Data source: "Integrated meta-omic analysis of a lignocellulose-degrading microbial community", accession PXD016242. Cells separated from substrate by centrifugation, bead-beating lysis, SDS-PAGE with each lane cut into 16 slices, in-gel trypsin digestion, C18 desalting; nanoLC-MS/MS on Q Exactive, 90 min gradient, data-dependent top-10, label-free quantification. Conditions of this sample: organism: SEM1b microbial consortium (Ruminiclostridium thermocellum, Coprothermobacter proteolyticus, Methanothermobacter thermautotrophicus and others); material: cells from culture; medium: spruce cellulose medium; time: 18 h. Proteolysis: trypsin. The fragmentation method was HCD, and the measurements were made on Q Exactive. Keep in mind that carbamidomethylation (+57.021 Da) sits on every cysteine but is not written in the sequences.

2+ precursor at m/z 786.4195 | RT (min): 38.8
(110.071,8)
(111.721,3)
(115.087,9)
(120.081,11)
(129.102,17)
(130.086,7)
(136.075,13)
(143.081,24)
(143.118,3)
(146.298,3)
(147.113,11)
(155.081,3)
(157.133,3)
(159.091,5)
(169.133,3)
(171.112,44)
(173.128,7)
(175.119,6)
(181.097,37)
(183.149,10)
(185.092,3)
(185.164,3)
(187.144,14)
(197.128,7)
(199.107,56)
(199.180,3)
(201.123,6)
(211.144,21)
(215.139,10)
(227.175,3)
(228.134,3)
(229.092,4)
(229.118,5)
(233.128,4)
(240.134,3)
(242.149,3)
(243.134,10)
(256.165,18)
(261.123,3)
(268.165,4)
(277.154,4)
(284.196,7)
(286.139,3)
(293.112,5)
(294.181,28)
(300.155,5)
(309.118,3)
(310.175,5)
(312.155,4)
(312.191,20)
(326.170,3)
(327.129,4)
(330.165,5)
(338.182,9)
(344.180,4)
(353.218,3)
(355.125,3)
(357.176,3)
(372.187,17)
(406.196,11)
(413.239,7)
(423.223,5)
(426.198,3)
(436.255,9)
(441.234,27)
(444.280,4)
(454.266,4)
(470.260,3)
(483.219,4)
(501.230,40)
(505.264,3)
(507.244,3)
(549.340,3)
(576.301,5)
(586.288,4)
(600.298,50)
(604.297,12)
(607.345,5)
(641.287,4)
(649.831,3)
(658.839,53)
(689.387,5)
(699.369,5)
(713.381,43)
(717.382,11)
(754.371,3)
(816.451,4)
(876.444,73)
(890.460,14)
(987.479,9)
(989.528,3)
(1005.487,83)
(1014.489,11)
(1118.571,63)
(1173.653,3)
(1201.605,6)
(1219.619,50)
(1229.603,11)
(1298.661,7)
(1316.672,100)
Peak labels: y1 +K at 147.113 | y4 +N[-17.0265]GA at 372.187 | y5 +E at 501.230 | y6 +V at 600.298 | y7 +L at 713.381 | y8 +Y at 876.444 | y9 +E at 1005.487 | y10 +I at 1118.571 | y11 +T at 1219.619 | y12 +P at 1316.672 | y12²⁺ at 658.839 | b2 +AA at 143.081 | b3 +L at 256.165 | b4 +P at 353.218 | b5 +T at 454.266 | y1-H2O at 129.102 | y1-NH3 at 130.086 | y2-NH3 at 201.123 | y5-H2O at 483.219 | y9-H2O at 987.479 | y11-H2O at 1201.605 | y12-H2O at 1298.661 | y12-H2O²⁺ at 649.831 | b5-H2O at 436.255 | b6-H2O at 549.340 | a2 at 115.087 | internal PT-CO at 171.112 | internal PT-H2O at 181.097 | internal LP-CO at 183.149 | internal TI-CO at 187.144 | internal TI-H2O at 197.128 | internal PT at 199.107 | internal LP at 211.144 | internal TI at 215.139 | internal VE at 229.118 | internal IE at 243.134 | internal YL at 277.154 | internal EY at 293.112 | internal LPT-H2O at 294.181 | internal LPT at 312.191 | internal TIE-H2O at 326.170 | internal TIE at 344.180 | internal EN[-17.0265]GA at 355.125 | internal IEY at 406.196 | internal PTIE at 441.234 | internal EYLV at 505.264 | internal TIEY at 507.244 | internal PTIEY at 604.297 | internal PTIEYL at 717.382 | imm. Y at 136.075
Best candidate: AALPTIEYLVEN[-17.0265]GAK (0.50)
Measured neutral mass: 1570.824 Da